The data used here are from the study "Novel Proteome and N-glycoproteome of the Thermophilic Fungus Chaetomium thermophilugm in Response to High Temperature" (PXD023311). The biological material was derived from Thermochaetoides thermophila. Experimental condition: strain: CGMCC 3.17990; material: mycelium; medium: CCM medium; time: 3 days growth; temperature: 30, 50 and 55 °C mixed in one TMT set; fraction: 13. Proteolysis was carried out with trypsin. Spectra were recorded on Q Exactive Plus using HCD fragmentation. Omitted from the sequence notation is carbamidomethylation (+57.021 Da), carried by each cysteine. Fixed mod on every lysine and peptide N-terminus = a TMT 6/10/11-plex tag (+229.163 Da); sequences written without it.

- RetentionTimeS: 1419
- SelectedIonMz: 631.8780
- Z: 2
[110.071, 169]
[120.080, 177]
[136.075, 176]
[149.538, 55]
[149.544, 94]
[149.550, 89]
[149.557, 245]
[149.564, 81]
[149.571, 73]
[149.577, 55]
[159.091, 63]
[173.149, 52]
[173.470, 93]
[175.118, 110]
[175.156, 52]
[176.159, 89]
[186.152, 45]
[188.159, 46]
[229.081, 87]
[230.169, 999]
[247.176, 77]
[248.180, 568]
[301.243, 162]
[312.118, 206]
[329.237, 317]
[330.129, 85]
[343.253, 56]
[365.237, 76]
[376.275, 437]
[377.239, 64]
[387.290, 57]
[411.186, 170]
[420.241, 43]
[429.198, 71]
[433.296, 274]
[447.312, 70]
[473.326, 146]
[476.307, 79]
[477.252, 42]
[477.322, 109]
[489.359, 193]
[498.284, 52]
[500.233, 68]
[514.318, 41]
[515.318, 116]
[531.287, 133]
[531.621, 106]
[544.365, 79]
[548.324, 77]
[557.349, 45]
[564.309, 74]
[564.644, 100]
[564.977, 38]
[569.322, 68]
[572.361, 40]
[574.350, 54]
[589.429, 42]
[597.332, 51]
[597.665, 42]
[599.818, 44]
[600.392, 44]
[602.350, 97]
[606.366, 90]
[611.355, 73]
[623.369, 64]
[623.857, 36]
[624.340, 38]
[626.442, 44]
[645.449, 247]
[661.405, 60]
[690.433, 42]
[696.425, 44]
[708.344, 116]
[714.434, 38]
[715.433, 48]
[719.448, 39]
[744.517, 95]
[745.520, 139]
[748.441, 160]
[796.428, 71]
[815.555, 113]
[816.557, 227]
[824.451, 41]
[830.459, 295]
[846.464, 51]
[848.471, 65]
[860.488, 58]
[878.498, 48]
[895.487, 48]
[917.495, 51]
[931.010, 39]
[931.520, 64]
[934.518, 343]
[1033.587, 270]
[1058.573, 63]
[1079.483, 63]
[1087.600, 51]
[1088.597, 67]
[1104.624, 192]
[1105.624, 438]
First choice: VWSLDGK (prob. 0.99)
Modified residues: only the fixed ones
Calculated mass: 1261.7436 Da
Precursor error: -1.7 ppm
Intensity explained: 31%
Bonds covered: 6 of 6
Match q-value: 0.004
Protein: Transcription initiation factor TFIID subunit-like protein (CTHT_0068280, G0SH10)
Residues: 404-410
Taxon: Chaetomium thermophilum
Stretches of unproven order: none
Peak assignments: 159.091: W immonium | 230.169: whole tag | 301.243: a1 | 329.237: b1 | 376.275: y1 | 433.296: y2 | 515.318: b2 | 548.324: y3 | 574.350: a3 | 602.350: b3 | 623.369: prec-NH3^2 | 661.405: y4 | 715.433: b4 | 748.441: y5 | 830.459: b5 | 917.495: y6-NH3 | 934.518: y6